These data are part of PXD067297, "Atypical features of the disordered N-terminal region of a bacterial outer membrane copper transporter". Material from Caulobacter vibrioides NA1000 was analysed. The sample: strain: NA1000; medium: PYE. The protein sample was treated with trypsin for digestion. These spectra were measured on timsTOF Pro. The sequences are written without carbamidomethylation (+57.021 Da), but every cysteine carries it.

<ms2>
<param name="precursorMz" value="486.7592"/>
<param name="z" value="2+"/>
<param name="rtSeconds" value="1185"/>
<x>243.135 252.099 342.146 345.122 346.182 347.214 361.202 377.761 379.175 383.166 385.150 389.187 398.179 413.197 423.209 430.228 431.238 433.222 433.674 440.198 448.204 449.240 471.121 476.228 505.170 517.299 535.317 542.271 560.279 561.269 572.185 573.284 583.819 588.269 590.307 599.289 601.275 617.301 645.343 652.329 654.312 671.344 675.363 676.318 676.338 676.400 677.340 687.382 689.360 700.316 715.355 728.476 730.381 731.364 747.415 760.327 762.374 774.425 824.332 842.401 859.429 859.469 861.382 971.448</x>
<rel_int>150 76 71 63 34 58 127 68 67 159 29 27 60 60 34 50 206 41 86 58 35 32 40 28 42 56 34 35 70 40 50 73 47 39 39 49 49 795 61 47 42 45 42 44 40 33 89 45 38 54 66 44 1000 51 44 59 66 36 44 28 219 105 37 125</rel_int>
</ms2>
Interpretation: LELGEAGQR
Conf.: 0.99
Formula: C40H69N13O15
Theoretical neutral mass: 971.5036 Da
Share of listed intensity explained: 47%
Protein match: RDD family membrane protein (CCNA_00604, A0A0H3C5U9)
Protein positions: 25-33
Precursor neutral mass: 971.504 Da
Stretches of unproven order: A6-R9
Peak labels: y4 (431.238) | y5 (560.279) | y6 (617.301) | y7 (730.381) | y8 (859.429) | b2 (243.135) | y5-H2O (542.271) | y6-H2O (599.289) | y8-NH3 (842.401) | b7-H2O (652.329)